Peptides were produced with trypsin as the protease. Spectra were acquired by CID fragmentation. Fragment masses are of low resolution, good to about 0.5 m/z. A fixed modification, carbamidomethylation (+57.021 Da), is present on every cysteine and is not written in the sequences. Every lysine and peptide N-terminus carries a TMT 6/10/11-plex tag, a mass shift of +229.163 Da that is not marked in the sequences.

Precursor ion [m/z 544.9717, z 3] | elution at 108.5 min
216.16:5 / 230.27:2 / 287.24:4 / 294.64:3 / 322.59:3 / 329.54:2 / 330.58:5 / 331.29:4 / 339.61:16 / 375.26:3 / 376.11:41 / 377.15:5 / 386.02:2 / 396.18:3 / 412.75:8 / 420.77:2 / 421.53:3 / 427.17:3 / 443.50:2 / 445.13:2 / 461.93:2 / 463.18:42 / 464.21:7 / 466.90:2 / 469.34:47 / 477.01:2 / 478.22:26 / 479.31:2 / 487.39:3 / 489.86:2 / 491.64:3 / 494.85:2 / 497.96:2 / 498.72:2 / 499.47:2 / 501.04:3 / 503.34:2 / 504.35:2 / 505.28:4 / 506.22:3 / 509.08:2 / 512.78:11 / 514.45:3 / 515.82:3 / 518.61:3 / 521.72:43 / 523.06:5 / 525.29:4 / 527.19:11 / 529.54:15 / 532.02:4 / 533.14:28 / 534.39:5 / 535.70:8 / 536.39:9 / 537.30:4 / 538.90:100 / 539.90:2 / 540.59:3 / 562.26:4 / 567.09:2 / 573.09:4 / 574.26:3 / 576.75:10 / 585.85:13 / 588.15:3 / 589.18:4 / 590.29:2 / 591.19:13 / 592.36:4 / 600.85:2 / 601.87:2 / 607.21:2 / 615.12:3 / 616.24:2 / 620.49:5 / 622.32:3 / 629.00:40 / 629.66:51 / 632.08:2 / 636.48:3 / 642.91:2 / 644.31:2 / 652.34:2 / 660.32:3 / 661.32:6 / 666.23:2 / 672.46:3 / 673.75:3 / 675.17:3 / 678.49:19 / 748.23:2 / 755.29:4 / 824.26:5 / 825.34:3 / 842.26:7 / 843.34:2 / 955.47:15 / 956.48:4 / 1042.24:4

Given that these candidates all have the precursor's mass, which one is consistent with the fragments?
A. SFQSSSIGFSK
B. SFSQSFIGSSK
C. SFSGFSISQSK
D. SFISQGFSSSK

SFSGFSISQSK, option C. Looking at matched b and y ions, we get 6 for A, 5 for B, 10 for C and 4 for D.

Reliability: 0.99
Labelled peaks: 538.90: precursor-H2O 3+, 629.66: b10 2+, 469.34: b7-H2O 2+, 521.72: b8 2+, 463.18: y2, 376.11: y1, 478.22: b7 2+, 678.49: y4, 339.61: y4 2+, 955.47: b7, 591.19: y3, 512.78: b8-H2O 2+, 842.26: b6, 377.15: y1 13C, 956.48: b7 13C, 755.29: b5, 592.36: y3 13C, 396.18: y5 2+, 660.32: y4-H2O, 843.34: b6 13C